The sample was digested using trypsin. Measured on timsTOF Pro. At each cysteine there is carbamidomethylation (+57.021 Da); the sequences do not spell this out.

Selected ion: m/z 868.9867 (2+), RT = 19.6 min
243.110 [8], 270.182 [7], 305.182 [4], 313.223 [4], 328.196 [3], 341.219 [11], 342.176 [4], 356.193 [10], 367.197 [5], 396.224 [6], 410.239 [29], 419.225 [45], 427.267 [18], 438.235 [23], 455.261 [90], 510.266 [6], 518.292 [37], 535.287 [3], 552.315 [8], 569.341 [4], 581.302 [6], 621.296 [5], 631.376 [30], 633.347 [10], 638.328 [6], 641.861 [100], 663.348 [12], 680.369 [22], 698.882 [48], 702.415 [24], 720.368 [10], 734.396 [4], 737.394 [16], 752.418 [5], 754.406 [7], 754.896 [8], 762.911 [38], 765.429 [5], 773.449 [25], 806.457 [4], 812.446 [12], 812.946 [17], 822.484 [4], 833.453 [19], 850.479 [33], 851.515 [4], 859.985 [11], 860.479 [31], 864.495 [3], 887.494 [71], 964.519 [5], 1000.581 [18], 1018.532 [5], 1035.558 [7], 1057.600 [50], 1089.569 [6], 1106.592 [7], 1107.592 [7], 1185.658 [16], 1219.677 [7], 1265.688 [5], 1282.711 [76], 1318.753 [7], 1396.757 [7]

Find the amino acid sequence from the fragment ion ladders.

For precursor m/z 868.9867 and charge 2+: neutral mass 1735.959 Da.

With water plus a proton (19.018) as the starting point, the y ladder from the C-terminus reads:
y(n) 305.182: +286.164 = unidentified residues
y(n) 419.225: +114.043 = N
y(n) 518.292: +99.067 = V
y(n) 631.376: +113.084 = L/I
y(n) 702.415: +71.039 = A
y(n) 773.449: +71.034 = A
y(n) 887.494: +114.045 = N
y(n) 1000.581: +113.087 = L/I
y(n) 1057.600: +57.019 = G
y(n) 1185.658: +128.058 = Q
y(n) 1282.711: +97.053 = P
y(n) 1396.757: +114.046 = N
End of the y ladder to MH+: 340.21 = unidentified residues

Starting from a proton (1.007), the b series reads from the N-terminus:
b(n) 270.182: +269.175 = a gap consistent with L/I + R
b(n) 341.219: +71.037 = A
b(n) 455.261: +114.042 = N
b(n) 552.315: +97.054 = P
b(n) 680.369: +128.054 = Q
b(n) 737.394: +57.025 = G
b(n) 850.479: +113.085 = L/I
b(n) 964.519: +114.040 = N
b(n) 1035.558: +71.039 = A
b(n) 1106.592: +71.034 = A
b(n) 1219.677: +113.085 = L/I
b(n) 1318.753: +99.076 = V

These singly charged ions give only part of the sequence: [gap 269.175]ANPQGLNAALVN[gap 286.164]. L stands for leucine or isoleucine, which have the same mass.

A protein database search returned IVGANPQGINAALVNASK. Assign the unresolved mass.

The gap of 269.175 is IVG, calculated 269.174.
The gap of 286.164 is ASK, calculated 286.164.
The peptide's calculated mass is 1735.958 Da.

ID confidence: secure, 99%
Fragment matches: 243.110: internal GAN, 270.182: b3, 305.182: y3, 313.223: a4, 341.219: b4, 342.176: internal VGAN, 356.193: internal GINA, 396.224: internal PQGI, 419.225: y4, 427.267: a5, 438.235: b5-NH3, 455.261: b5, 510.266: internal PQGIN, 518.292: y5, 535.287: b6-NH3, 552.315: b6, 581.302: internal PQGINA, 631.376: y6, 633.347: y13-NH3++, 641.861: y13++, 663.348: b7-NH3, 680.369: b7, 698.882: y14++, 702.415: y7, 720.368: b8-NH3, 734.396: y15++, 737.394: b8, 762.911: y16++, 773.449: y8, 812.446: y17++, 812.946: y17++ isotope, 822.484: a9, 833.453: b9-NH3, 850.479: b9, 859.985: prec-H2O++, 860.479: prec-NH3++, 887.494: y9, 964.519: b10, 1000.581: y10, 1018.532: b11-NH3, 1035.558: b11, 1057.600: y11, 1089.569: b12-NH3, 1106.592: b12, 1107.592: b12 isotope, 1185.658: y12, 1219.677: b13, 1265.688: y13-NH3, 1282.711: y13, 1318.753: b14, 1396.757: y14